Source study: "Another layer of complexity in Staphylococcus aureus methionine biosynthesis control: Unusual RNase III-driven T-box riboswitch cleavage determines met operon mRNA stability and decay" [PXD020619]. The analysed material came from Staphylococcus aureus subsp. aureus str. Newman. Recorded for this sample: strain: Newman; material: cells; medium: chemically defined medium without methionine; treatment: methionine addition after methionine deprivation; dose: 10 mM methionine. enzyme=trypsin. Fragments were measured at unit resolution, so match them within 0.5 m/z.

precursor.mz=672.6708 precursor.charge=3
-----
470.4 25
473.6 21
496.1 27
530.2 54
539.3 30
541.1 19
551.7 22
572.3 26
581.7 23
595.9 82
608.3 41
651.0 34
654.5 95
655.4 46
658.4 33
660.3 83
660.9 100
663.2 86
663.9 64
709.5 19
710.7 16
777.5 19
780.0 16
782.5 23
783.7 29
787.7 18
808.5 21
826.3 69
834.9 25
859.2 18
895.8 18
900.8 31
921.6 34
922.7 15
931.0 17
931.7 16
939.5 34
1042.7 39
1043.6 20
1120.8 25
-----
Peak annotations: 826.3 is y6, 939.5 is y7, 470.4 is y7++, 654.5 is y11++, 539.3 is b11++, 595.9 is b12++, 660.3 is b13++, 834.9 is b16++
Possible peptides:
1) DR(+10)AVAGEGPTLIETM(ox)TYR(+10) | 85%
2) another sequence or form | 15%
Modified residues: a heavy SILAC label on R2, oxidation on M15 and a heavy SILAC label on R18; Precursor error: +0.4 ppm; Bonds covered: 5 of 17; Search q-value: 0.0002; From protein: Pyruvate dehydrogenase E1 component subunit alpha (pdhA, P60089); Taxon: Staphylococcus aureus; Measured neutral mass: 2014.991 Da; Order not fixed by the main ion series: D1-E7, G8-L11, T14-T16, Y17-R18